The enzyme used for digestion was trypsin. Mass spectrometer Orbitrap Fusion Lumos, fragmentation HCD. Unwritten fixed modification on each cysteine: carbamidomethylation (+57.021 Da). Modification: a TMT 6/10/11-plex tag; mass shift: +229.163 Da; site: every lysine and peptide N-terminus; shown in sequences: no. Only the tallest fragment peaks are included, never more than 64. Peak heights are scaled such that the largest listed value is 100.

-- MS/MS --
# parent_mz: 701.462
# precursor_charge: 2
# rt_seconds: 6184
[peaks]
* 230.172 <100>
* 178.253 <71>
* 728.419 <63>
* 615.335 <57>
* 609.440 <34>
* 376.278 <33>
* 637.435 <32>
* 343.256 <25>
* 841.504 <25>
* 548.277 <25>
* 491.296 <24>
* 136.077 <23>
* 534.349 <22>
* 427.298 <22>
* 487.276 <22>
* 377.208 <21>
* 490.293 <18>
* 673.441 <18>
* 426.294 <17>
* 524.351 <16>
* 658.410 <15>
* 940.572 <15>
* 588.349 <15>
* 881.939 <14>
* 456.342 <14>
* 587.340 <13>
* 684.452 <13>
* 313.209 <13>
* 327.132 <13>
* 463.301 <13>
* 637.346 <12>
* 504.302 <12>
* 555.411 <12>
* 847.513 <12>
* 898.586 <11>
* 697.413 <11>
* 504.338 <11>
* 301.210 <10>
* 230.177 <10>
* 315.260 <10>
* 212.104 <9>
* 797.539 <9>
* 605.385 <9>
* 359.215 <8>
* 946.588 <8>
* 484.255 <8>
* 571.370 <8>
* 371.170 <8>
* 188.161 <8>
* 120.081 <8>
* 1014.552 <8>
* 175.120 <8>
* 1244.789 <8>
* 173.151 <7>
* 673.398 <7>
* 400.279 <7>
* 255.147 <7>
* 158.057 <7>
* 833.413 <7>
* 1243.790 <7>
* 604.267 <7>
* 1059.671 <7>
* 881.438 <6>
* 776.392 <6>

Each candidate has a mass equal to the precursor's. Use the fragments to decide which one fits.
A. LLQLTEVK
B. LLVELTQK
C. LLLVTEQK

Option B, LLVELTQK.

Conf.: 99%
Fragment ions:
- 230.17: intact tag
- 376.28: y(1)
- 343.26: b(1)
- 456.34: b(2)
- 684.45: b(4)
- 555.41: b(3)
- 847.51: y(5)
- 898.59: b(6)
- 504.34: y(2)
- 315.26: a(1)
- 797.54: b(5)
- 605.39: y(3)
- 946.59: y(6)
- 1059.67: y(7)